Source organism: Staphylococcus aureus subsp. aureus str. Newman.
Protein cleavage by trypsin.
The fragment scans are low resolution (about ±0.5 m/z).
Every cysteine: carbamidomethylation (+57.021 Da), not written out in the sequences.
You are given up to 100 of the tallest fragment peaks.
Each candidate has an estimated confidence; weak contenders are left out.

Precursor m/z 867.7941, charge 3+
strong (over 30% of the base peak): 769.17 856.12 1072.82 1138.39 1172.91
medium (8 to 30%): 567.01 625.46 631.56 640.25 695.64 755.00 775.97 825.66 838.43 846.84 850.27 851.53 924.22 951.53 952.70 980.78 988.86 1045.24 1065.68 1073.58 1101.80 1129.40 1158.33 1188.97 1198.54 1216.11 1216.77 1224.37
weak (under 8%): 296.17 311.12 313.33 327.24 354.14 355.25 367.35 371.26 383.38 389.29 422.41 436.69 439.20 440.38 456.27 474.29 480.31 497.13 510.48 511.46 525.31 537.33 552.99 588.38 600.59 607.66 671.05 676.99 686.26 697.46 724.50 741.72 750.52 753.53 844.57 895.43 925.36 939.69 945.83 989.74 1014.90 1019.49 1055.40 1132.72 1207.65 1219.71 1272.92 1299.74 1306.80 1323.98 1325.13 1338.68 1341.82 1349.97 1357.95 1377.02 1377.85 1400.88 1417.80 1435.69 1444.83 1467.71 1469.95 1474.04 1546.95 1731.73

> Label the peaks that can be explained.
327.24 (y3), 422.41 (y4-H2O), 440.38 (y4), 510.48 (b8^2), 567.01 (b9^2), 625.46 (y6), 631.56 (b10^2 or b5), 671.05 (y12^2), 695.64 (b11^2), 724.50 (y7), 769.17 (b12^2), 825.66 (b13^2), 838.43 (y8), 844.57 (a7), 939.69 (b15^2), 952.70 (y9), 988.86 (b16^2), 1019.49 (b8), 1065.68 (y10), 1072.82 (b18-H2O^2), 1129.40 (b19-H2O^2), 1132.72 (b9), 1138.39 (b19^2), 1188.97 (b20^2), 1224.37 (b21^2), 1469.95 (y13)

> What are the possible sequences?
HLQDHIQFLEQFINNVNALTAK[+8.0142]
How sure: high, 99%

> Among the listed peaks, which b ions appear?
b8, b9, b11, b12, b13, b15, b16, b19, b20 and b21.

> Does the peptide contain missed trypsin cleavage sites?
No.

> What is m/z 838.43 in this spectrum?
Identity of m/z 838.43: y8 - the last 8 residues (NVNALTAK), charge 1+.